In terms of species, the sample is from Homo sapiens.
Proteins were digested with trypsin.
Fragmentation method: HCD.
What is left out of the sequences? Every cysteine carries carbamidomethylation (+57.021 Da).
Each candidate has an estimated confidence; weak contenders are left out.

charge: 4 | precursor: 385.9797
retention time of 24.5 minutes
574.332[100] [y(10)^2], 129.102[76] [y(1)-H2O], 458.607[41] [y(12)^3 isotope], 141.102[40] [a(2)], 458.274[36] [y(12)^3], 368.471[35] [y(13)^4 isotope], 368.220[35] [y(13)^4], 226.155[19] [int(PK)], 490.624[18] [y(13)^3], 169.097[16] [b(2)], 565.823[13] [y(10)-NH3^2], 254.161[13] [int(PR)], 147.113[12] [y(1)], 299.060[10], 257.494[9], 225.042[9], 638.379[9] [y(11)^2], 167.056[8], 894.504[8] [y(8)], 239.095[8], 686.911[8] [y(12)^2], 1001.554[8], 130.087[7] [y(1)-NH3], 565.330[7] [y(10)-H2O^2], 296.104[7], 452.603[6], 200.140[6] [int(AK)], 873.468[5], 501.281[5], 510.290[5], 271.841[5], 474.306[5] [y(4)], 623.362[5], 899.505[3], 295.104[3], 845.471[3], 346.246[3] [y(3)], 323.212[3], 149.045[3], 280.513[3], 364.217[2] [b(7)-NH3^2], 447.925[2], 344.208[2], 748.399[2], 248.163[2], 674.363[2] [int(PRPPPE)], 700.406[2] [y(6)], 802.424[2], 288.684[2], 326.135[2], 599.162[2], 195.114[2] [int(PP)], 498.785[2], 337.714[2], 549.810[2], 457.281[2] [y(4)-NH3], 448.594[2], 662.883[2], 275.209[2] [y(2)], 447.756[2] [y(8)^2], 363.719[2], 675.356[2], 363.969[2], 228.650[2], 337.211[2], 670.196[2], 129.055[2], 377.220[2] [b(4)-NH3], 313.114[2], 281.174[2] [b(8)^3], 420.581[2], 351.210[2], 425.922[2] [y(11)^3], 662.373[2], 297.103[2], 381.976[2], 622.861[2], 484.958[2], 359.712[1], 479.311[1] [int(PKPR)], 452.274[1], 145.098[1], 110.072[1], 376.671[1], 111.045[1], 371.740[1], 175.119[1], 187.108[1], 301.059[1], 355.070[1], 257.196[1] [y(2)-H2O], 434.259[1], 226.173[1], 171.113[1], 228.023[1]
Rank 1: APPKPRPPPEQAKK, probability 0.99
Modifications: none | Formula: C70H117N21O18 | Calculated monoisotopic mass: 1539.8885 Da | Protein's organism: Homo sapiens